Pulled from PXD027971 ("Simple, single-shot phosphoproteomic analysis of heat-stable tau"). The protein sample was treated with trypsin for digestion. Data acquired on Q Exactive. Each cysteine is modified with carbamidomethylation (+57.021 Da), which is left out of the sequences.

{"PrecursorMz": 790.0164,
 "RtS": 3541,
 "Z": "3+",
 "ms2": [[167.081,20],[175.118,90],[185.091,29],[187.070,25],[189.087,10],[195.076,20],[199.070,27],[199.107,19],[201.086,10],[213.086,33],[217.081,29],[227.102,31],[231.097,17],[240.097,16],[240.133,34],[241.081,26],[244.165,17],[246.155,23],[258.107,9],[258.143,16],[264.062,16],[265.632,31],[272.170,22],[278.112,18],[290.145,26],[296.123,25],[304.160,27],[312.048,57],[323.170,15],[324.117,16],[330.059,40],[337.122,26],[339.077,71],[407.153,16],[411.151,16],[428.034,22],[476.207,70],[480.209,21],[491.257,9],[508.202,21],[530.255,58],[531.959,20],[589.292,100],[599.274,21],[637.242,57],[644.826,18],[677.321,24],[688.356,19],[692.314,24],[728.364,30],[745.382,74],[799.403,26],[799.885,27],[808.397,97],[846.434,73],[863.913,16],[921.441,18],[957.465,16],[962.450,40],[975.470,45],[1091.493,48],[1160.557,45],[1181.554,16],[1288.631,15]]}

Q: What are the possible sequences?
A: ETES(+79.97)PEPTEKGQETGVIGEDR - 90%

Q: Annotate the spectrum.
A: y1 at 175.12, int. GE at 187.07, int. PT at 199.11, b2-H2O at 213.09, int. PE at 227.10, b2 at 231.10, int. QE-H2O at 240.10, int. EK-H2O at 240.13, int. QE at 258.11, int. EK at 258.14, y2 at 290.15, y4 at 476.21, y5 at 589.29, y12^2 at 644.83, y6 at 688.36, y7 at 745.38, y15-NH3^2 at 799.89, y15^2 at 808.40, y8 at 846.43, y16-H2O^2 at 863.91, y17^2 at 921.44, y9-H2O at 957.47, y9 at 975.47, y11 at 1160.56

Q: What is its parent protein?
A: UBL fusion protein SDE2 (Sde2, Q5BJN8, Rattus norvegicus), residues 329 to 349.